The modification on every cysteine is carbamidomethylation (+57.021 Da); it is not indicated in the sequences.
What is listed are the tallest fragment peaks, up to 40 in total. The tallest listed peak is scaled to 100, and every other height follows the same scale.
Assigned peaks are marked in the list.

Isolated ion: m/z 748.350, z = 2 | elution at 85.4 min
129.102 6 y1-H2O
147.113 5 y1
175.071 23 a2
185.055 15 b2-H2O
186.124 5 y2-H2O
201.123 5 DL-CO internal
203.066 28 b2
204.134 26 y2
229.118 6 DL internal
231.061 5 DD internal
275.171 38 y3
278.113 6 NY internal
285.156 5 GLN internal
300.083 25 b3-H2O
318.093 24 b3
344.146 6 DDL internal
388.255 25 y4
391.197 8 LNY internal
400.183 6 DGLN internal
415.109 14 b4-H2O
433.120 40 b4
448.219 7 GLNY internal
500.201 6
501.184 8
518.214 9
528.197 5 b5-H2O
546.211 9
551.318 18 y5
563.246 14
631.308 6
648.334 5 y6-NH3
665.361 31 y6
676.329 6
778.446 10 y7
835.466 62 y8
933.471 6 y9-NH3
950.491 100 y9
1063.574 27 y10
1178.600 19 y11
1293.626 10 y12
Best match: DSDDLDGLNYLAGK
Match probability: 0.99
Lower-ranked matches: none
PTMs: none
Share of listed intensity explained: 92%
Bond coverage: 12 of 13
Source protein: Glucose-6-phosphate isomerase (pgi, P64194)
Position in protein: 338-351
Organism: Staphylococcus aureus
Order not fixed by the main ion series: D1-S2

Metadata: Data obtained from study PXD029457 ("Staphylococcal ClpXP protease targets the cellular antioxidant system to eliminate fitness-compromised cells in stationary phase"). The sample under study is from Staphylococcus aureus. The protease used was trypsin. Instrument used: Orbitrap Fusion Lumos.